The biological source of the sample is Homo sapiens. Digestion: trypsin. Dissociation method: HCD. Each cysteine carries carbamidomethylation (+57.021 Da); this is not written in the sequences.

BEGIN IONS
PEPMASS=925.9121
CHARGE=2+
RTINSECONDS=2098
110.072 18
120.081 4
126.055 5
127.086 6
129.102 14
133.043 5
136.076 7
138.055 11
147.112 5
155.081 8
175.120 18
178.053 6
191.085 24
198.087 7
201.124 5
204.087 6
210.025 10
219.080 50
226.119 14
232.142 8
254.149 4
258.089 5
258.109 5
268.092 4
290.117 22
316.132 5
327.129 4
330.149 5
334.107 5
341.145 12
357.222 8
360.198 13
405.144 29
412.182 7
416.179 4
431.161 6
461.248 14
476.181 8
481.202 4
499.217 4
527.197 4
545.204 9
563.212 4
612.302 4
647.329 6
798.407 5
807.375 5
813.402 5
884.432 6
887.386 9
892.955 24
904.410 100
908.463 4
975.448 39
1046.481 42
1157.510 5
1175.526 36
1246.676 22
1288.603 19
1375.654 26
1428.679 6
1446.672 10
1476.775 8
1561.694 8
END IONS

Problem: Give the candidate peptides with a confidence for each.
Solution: M[Oxidation]AADASLEAAPCWTGAGR (confident, 99%)

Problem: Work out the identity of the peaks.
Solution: 904.410 y8; 219.080 b2; 1046.481 y10; 975.448 y9; 1175.526 y11; 405.144 b4; 1375.654 y13; 191.085 a2; 290.117 b3; 1288.603 y12; 175.120 y1; 461.248 y5; 226.119 b3-CH4SO; 360.198 y4; 341.145 b4-CH4SO; 1446.672 y14; 545.204 b6-H2O; 887.386 y8-NH3; 476.181 b5; 155.081 b2-CH4SO; 1561.694 y15; 232.142 y2; 412.182 b5-CH4SO; 647.329 y6; 1428.679 y14-H2O; 201.124 int SL; 258.089 int PC; 258.109 int AAD; 1157.510 y11-H2O; 133.043 Imm-C(cam); 499.217 b6-CH4SO; 563.212 b6; 612.302 b7-CH4SO

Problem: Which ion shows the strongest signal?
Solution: The peak at m/z 904.410 is y8: the last 8 residues (PCWTGAGR), charge 1+.

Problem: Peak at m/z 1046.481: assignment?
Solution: Peak at m/z 1046.481, assigned y10: the last 10 residues (AAPCWTGAGR), charge 1+.